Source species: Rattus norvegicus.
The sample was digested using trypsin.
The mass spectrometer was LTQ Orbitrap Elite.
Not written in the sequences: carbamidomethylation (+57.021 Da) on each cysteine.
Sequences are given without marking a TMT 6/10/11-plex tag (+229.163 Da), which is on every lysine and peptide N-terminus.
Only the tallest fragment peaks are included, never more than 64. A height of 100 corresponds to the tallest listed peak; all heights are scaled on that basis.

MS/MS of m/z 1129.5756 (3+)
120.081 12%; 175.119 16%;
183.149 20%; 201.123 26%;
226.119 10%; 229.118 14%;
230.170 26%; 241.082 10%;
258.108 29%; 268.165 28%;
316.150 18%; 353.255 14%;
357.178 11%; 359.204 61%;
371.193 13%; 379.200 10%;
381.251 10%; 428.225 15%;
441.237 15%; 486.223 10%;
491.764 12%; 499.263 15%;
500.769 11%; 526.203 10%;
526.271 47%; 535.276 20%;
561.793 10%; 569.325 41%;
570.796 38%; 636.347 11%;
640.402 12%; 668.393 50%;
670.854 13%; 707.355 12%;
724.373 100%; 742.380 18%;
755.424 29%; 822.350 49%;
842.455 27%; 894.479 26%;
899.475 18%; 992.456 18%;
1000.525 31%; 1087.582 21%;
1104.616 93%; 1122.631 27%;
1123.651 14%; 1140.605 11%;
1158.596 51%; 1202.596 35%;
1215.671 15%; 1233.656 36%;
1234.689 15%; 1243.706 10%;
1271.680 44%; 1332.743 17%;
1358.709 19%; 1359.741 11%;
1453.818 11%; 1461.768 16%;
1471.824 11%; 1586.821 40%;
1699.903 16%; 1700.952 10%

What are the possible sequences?
GPGQVSSGTSALSLDLQEVEPLGLPQAS(ph)PSR 0.99

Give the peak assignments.
175.12  y_1
201.12  internal LS
226.12  internal PQ
229.12  internal LD
230.17  intact tag
258.11  internal QE
268.17  internal PLG
316.15  internal SLD
357.18  internal DLQ
359.20  y_3
371.19  internal LQE
381.25  internal PLGL
428.23  y_4-H3PO4
486.22  internal DLQE
499.26  y_5-H3PO4
526.20  y_4
569.33  b_4
640.40  a_5
668.39  b_5
724.37  y_7-H3PO4
755.42  b_6
822.35  y_7
842.46  b_7
894.48  y_9-H3PO4
899.48  b_8
992.46  y_9
1000.53  b_9
1104.62  y_11-H3PO4
1158.60  b_11
1202.60  y_11
1233.66  y_12-H3PO4
1271.68  b_12
1358.71  b_13
1461.77  y_14-H3PO4
1586.82  b_15
1699.90  b_16

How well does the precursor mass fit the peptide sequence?
The m/z should be 1129.5729 in theory, so the error is +2.4 ppm.